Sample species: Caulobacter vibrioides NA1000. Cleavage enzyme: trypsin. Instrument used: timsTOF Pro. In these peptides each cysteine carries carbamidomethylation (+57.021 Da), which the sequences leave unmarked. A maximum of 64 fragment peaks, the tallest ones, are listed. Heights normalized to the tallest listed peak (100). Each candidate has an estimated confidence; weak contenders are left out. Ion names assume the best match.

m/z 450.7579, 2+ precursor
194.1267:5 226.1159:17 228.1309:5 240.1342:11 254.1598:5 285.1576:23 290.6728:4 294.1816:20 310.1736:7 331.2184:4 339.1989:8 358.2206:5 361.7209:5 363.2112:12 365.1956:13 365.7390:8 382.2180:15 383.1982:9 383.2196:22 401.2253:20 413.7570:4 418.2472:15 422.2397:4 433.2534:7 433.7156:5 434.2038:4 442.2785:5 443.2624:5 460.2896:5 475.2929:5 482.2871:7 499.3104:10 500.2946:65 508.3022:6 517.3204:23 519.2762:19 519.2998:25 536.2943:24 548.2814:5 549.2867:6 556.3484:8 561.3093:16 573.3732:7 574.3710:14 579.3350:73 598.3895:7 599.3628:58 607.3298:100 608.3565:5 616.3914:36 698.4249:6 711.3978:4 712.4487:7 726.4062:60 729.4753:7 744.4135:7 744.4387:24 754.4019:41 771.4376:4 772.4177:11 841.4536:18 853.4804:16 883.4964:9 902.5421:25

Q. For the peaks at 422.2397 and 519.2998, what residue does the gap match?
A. The match is proline (P): gap 97.0601, residue mass 97.0528.

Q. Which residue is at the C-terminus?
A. K, that is, lysine.

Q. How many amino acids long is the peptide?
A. It contains 8 residues.

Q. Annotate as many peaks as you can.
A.
y2: 294.1816
y4: 422.2397
y5: 519.2998
y7: 744.4135
b2: 254.1598
b3: 382.2180
b5: 536.2943
b6: 607.3298
b7: 754.4019
b3-NH3: 365.1956
b5-NH3: 519.2762
a5: 508.3022
a6: 579.3350
a7: 726.4062

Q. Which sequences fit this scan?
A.
* RPQPGAFK [confident]

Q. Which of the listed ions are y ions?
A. y2, y4, y5 and y7.